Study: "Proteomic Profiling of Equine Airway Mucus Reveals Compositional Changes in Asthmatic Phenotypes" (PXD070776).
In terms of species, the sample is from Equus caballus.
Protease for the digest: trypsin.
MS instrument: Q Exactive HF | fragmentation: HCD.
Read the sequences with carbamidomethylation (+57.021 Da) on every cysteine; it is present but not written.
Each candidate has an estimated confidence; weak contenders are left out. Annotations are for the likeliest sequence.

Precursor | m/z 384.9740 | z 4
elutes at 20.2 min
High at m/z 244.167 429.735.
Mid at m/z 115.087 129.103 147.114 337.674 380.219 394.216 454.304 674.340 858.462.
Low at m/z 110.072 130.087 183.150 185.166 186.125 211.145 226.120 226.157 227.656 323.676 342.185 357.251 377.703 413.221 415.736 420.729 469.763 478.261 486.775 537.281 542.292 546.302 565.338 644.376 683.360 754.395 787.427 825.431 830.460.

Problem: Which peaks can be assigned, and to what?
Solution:
mz,ion
147.114,y1 +K
244.167,y2 +P
357.251,y3 +L
454.304,y4 +P
227.656,y4(2+)
537.281,b5
674.340,b6 +H
337.674,b6(2+)
787.427,b7 +L
394.216,b7(2+)
858.462,b8 +A
429.735,b8(2+)
478.261,b9(2+) +P
542.292,b10(2+) +Q
129.103,y1-H2O
130.087,y1-NH3
226.157,y2-H2O
565.338,y5-NH3
420.729,b8-H2O(2+)
183.150,internal PL-CO
211.145,internal PL
226.120,internal PQ
110.072,imm(H)

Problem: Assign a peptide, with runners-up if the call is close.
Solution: APRPDHLAPQPLPK (0.99)
Another precursor seems to contribute: VLIAAHGNSLR (3+, m/z 384.23): y5 546.302, y6 683.360, y7 754.395, y8 825.431